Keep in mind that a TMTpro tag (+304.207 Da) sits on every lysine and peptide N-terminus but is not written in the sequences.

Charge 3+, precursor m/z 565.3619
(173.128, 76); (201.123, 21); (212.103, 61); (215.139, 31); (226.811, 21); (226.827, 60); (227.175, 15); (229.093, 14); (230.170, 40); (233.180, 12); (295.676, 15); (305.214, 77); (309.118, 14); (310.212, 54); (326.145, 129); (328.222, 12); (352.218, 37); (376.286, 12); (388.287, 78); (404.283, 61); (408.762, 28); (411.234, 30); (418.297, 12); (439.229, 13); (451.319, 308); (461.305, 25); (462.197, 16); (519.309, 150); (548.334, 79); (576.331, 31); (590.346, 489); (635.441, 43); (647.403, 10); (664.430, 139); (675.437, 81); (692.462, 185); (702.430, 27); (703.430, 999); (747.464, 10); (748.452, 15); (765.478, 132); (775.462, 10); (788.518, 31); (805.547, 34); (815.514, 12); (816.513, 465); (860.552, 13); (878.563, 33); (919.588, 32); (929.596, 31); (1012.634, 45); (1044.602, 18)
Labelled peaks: 451.32 y1 | 664.43 y3 | 765.48 y4 | 878.56 y5 | 404.28 b1 | 519.31 b2 | 590.35 b3 | 703.43 b4 | 816.51 b5 | 929.60 b6 | 548.33 y2-NH3 | 647.40 y3-NH3 | 747.46 y4-H2O | 748.45 y4-NH3 | 860.55 y5-H2O | 1012.63 b7-H2O | 376.29 a1 | 675.44 a4 | 788.52 a5 | 173.13 TV-CO internal | 201.12 TV internal | 215.14 LT internal | 227.18 LL internal | 310.21 LLT-H2O internal | 328.22 LLT internal | 305.21 cleaved tag
First choice: VDALLLTVNK (99%)
Elemental formula: C65[13C]14H138N14[15N]4O21; Theoretical neutral mass: 1693.0635 Da; Precursor mass error: +0.2 ppm; Share of listed intensity explained: 77%; Bonds covered: 8 of 9; Protein match: Methyl-accepting chemotaxis protein (mcpA, Q6MJE7); Taxon: Bdellovibrio bacteriovorus; Order not fixed by the main ion series: V8-N9

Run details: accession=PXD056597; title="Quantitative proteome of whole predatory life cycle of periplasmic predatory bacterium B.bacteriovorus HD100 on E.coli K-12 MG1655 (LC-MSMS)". Sample: Bdellovibrio bacteriovorus HD100. Experimental condition: strain: HD100 and K-12 MG1655; material: cell pellet; genotype: wild type; medium: Ca/HEPES buffer. The proteins were cleaved with trypsin. Spectra were acquired on Orbitrap Fusion Lumos.